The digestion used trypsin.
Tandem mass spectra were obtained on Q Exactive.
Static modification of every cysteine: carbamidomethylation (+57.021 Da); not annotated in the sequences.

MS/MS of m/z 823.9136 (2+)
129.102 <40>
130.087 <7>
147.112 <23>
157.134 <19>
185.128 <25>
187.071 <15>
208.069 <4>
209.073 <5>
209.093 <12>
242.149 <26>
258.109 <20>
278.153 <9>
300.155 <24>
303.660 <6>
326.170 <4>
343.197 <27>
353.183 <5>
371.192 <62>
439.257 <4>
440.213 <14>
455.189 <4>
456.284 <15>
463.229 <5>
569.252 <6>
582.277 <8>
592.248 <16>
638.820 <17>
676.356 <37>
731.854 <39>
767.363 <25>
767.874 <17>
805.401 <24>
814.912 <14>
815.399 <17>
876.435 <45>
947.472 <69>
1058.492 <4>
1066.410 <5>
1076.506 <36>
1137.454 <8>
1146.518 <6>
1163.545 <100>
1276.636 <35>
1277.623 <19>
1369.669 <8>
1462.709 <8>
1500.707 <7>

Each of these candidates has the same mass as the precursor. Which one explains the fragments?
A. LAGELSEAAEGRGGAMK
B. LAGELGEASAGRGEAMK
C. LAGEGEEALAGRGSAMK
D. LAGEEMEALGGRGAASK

A.

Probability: 99%
Annotation: 129.10 -> y1-H2O; 130.09 -> y1-NH3; 147.11 -> y1; 157.13 -> a2; 185.13 -> b2; 187.07 -> int. GE; 242.15 -> b3; 258.11 -> int. AGE; 278.15 -> y2; 300.16 -> int. GEL; 343.20 -> a4; 353.18 -> b4-H2O; 371.19 -> b4; 463.23 -> y5; 582.28 -> y12^2; 638.82 -> y13^2; 676.36 -> y7; 731.85 -> y15^2; 767.36 -> y16^2; 805.40 -> y8; 814.91 -> parent-H2O^2; 815.40 -> parent-NH3^2; 876.44 -> y9; 947.47 -> y10; 1076.51 -> y11; 1146.52 -> y12-NH3; 1163.55 -> y12; 1276.64 -> y13; 1369.67 -> b15; 1462.71 -> y15; 1500.71 -> b16